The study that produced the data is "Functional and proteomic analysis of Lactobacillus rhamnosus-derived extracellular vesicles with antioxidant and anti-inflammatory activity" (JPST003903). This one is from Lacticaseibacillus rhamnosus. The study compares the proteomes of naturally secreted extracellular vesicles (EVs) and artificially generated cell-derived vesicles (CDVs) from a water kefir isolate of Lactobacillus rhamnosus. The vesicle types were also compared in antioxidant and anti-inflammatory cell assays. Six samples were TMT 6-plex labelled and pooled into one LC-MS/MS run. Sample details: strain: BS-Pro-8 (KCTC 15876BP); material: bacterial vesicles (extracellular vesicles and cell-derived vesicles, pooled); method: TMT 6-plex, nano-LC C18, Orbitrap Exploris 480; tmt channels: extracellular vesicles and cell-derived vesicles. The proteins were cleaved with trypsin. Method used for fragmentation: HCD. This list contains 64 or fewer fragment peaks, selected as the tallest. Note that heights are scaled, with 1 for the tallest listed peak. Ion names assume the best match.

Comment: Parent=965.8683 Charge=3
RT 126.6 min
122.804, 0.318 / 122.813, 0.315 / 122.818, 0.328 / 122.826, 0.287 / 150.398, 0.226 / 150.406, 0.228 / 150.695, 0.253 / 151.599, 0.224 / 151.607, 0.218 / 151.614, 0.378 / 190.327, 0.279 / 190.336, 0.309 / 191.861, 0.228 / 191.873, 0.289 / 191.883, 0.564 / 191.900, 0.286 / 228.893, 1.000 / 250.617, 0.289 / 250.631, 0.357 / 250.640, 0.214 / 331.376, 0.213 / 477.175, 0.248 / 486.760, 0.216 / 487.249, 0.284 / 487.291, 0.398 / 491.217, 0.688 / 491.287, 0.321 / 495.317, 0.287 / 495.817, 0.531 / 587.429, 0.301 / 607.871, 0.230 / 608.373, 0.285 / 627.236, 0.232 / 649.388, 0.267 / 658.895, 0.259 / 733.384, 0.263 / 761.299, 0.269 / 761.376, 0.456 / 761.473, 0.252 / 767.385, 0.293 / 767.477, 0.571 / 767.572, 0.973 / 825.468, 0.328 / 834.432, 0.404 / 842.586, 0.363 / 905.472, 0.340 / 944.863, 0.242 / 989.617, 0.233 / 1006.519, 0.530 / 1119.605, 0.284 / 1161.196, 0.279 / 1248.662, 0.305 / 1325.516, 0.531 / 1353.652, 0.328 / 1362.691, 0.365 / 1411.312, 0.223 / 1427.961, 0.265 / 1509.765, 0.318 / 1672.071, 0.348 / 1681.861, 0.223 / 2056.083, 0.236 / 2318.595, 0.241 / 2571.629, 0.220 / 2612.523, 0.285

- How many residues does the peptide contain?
  Number of residues: 23.

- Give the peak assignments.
  733.384 (y7) | 834.432 (y8 +T) | 905.472 (y9 +A) | 1006.519 (y10 +T) | 1119.605 (y11 +L) | 1362.691 (y13 +DQ) | 1509.765 (y14 +F) | 1681.861 (y16 +TA) | 587.429 (b1 +(tmt)-K(tmt)) | 842.586 (b4 +LAA) | 989.617 (b5 +M(ox)) | 495.317 (b5^2) | 607.871 (b7^2 +PQ) | 649.388 (b8-18^2) | 608.373 (b7^2 isotope)

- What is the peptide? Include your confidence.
  (tmt)-K(tmt)LAAM(ox)PQTAFDQLTATGTLAESR
Est. probability: 90%

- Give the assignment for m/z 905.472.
  At m/z 905.472 the ion is y9, which denotes the last 9 residues (ATGTLAESR), charge 1+.

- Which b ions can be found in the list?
  b1, b4, b5 and b7.

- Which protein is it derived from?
  Oligoendopeptidase (BWR10_04650, A0AAX0K3X4), residues 113 to 135; number of other genes with the same peptide: 3.